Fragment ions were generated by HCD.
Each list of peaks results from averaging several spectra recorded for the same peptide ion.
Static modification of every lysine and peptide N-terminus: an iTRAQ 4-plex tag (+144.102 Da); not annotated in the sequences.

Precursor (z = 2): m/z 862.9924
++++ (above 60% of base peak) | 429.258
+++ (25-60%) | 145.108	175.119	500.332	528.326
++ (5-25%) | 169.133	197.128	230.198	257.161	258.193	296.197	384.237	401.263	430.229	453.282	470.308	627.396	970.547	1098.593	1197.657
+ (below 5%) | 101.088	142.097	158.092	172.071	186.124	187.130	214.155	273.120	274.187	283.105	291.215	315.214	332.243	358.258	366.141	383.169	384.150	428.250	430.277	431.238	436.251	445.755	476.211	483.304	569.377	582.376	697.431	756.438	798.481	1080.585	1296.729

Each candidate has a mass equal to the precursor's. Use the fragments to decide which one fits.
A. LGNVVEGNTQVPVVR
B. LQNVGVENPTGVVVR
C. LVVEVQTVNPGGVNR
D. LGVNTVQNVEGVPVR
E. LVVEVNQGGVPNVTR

Answer A: LGNVVEGNTQVPVVR.

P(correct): 99%
Peak labels:
175.119 → y1
274.187 → y2
470.308 → y4
569.377 → y5
697.431 → y6
798.481 → y7
1098.593 → y10
1197.657 → y11
1296.729 → y12
258.193 → b1
315.214 → b2
429.258 → b3
528.326 → b4
627.396 → b5
756.438 → b6
158.092 → y1-NH3
257.161 → y2-NH3
453.282 → y4-NH3
1080.585 → y10-H2O
230.198 → a1
401.263 → a3
500.332 → a4
169.133 → int. VP-CO
172.071 → int. GN
197.128 → int. VP
273.120 → int. GNT
296.197 → int. VPV
145.108 → intact tag